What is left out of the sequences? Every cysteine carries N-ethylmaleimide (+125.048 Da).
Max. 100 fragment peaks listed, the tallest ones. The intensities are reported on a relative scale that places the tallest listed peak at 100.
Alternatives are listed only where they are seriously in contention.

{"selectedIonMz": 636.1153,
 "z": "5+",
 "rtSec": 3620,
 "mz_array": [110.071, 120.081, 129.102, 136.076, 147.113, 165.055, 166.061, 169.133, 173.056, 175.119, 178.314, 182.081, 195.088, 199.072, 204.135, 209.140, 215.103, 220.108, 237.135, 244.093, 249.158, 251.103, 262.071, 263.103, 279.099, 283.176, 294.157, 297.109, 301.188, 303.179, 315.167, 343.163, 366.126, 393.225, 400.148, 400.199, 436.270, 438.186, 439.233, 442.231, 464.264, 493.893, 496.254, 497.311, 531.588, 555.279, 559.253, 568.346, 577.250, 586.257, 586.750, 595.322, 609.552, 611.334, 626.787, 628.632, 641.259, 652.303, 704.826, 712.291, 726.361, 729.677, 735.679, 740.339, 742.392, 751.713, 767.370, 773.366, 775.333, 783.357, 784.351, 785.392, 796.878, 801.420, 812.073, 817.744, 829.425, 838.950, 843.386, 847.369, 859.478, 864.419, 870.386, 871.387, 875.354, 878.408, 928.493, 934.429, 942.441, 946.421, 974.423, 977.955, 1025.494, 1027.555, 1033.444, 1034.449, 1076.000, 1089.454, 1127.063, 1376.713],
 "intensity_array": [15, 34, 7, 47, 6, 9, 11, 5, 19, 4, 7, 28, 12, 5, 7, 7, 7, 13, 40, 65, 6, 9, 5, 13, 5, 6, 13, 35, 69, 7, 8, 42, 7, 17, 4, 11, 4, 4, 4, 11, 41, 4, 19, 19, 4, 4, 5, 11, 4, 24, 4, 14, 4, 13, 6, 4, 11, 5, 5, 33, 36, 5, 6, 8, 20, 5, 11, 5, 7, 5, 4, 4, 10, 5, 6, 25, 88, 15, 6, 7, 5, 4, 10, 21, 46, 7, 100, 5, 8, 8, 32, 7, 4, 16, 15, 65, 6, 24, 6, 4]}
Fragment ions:
147.113,y1 +K
204.135,y2 +G
301.188,y3 +P
497.311,y5 +PV
249.158,y5++
568.346,y6 +A
859.478,y8 +YQ
838.950,y15++
1127.063,y20++
751.713,y20+++
785.392,y21+++ +T
817.744,y22+++ +P
195.088,b2 +HG
294.157,b3 +V
393.225,b4 +V
464.264,b5 +A
611.334,b6 +F
726.361,b7 +D
934.429,b17++
735.679,b20+++ +HEA
773.366,b21+++ +L
129.102,y1-H2O
283.176,y3-H2O
436.270,a5
110.071,imm. H
120.081,imm. F
136.076,imm. Y
Top hit: HGVVAFDPTGEQFDPNRHEALYQAPVPGK
How sure: confident
Elemental formula: C143H210N40O43; Monoisotopic mass: 3175.5475 Da; Mass error: -2.3 ppm; Cleavages seen: 17 of 28; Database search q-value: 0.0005

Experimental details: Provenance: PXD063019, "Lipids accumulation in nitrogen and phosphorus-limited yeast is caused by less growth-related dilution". Species in the dataset: Yarrowia lipolytica and Rhodotorula toruloides. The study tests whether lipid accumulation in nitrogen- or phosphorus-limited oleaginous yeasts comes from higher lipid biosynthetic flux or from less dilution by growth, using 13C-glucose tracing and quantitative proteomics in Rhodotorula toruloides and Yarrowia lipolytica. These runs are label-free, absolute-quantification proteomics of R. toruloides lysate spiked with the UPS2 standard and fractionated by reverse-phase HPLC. Experimental condition: strain: IFO0880; material: cells; method: label-free data-dependent acquisition, Orbitrap Fusion Lumos. Digestion was done with trypsin. Tandem mass spectra were obtained by HCD.